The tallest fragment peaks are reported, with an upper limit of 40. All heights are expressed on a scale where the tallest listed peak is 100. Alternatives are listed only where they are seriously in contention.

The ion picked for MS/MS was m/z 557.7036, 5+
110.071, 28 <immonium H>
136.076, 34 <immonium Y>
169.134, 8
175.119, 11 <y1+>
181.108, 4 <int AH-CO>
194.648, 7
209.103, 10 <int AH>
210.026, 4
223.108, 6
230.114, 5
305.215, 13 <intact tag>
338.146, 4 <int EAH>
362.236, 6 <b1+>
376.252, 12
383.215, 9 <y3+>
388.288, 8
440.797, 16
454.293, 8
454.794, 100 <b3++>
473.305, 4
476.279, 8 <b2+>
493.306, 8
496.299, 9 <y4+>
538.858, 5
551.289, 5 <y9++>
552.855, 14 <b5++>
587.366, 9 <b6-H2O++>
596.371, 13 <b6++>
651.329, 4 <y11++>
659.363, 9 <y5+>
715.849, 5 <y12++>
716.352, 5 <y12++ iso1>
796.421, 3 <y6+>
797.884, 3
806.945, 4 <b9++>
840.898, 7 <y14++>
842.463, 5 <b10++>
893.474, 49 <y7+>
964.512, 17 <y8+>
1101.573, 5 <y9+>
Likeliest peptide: [TMTpro]-GNK[TMTpro]PVSYEEAHAPHYIAHR
Estimated probability: 0.99
Next best: none
Formula: C113[13C]14H192N32[15N]4O34 | Calculated monoisotopic mass: 2783.4753 Da | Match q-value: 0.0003 | Organism: Mus musculus | Precursor neutral mass: 2783.482 Da | Order taken from the database: P4-V5, A17-H18

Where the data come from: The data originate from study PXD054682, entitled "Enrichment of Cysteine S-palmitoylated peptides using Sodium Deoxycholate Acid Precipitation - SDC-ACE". Species in the dataset: Acyrthosiphon pisum and Mus musculus. Sample details: material: tissue membrane protein fraction (pooled TMT mix of six tissues); tmt channels: kidney, heart, brain, liver, brown adipose tissue, white adipose tissue (2 replicates each), tissue mixture; extract: SDC-ACE enriched de-palmitoylated peptides; method: TMTpro labelling, high pH RP fractionation, Orbitrap Exploris 480, HCD; fraction: high pH fraction 05. The proteins were cleaved with trypsin. The fragmentation method was HCD.